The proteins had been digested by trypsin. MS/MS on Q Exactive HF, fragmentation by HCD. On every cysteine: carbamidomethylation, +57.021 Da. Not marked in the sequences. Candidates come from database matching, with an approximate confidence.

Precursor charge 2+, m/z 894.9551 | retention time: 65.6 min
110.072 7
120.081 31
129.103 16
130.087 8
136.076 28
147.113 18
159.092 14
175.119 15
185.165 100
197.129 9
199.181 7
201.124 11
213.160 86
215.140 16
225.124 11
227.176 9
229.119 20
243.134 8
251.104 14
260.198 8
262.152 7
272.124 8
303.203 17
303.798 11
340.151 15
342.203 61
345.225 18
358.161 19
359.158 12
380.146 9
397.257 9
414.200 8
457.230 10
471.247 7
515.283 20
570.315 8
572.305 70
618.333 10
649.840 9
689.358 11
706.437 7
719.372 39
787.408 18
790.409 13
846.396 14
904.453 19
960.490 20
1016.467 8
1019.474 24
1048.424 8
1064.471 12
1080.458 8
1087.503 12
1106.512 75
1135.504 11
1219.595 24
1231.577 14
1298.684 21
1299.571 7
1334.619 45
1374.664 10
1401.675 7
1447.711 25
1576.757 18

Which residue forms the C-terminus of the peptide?
Lysine, written K.

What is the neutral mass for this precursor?
Neutral mass = 2 × (m/z − 1.00728) = 1787.896 Da.

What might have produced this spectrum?
LVELDLSDNAFGPDGVK (high)

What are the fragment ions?
120.081 F immonium | 129.103 y1-H2O | 130.087 y1-NH3 | 147.113 y1 | 185.165 a2 | 201.124 internal LS | 213.160 b2 | 215.140 internal EL-CO | 225.124 internal EL-H2O | 229.119 internal VE | 243.134 internal EL | 272.124 internal DGV | 303.203 y3 | 340.151 internal ELD-H2O | 342.203 b3 | 358.161 internal ELD | 457.230 internal VELD | 471.247 internal ELDL | 515.283 y5 | 570.315 b5 | 572.305 y6 | 719.372 y7 | 790.409 y8 | 904.453 y9 | 1019.474 y10 | 1106.512 y11 | 1219.595 y12 | 1334.619 y13 | 1447.711 y14 | 1576.757 y15

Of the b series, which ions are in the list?
b2, b3 and b5.

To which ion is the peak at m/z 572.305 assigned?
What appears at m/z 572.305 is y6, namely the last 6 residues (GPDGVK), charge 1+.

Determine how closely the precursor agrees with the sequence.
The calculated m/z equals 894.9543; accordingly, the error equals +0.8 ppm.